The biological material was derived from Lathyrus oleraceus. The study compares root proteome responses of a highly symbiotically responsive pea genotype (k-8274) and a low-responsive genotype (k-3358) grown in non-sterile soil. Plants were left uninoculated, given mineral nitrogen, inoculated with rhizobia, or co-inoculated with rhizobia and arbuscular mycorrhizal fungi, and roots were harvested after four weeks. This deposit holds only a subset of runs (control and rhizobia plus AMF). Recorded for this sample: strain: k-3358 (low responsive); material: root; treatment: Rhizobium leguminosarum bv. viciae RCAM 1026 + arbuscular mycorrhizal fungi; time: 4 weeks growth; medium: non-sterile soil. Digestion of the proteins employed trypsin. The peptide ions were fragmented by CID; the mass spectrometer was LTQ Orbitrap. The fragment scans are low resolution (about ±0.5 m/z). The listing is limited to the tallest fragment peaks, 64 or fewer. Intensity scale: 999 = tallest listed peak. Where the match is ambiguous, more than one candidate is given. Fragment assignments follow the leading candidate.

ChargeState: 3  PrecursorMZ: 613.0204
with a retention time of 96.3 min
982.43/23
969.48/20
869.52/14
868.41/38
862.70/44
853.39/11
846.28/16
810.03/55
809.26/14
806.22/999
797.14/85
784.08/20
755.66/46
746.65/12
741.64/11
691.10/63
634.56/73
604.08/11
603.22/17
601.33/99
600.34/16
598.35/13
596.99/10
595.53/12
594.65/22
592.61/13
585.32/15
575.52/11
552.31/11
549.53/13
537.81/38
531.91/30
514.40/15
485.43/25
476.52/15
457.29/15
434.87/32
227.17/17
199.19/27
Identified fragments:
y7	868.41
y11++	634.56
y14++ +TEL	806.22
y14+++	537.81
y15++ +I	862.70
y14-H2O++	797.14
a2	199.19
y7 isotope	869.52
Putative peptide: LITELGIKTPADKFYK (99%)
Modified residues: none
Formula: C87H141N19O24
Theoretical neutral mass: 1836.0397 Da
Matched intensity: 65%
Bonds covered: 4 of 15
Neutral mass: 1836.039 Da
Stretches of unproven order: T3-L5, G6-T9, P10-K16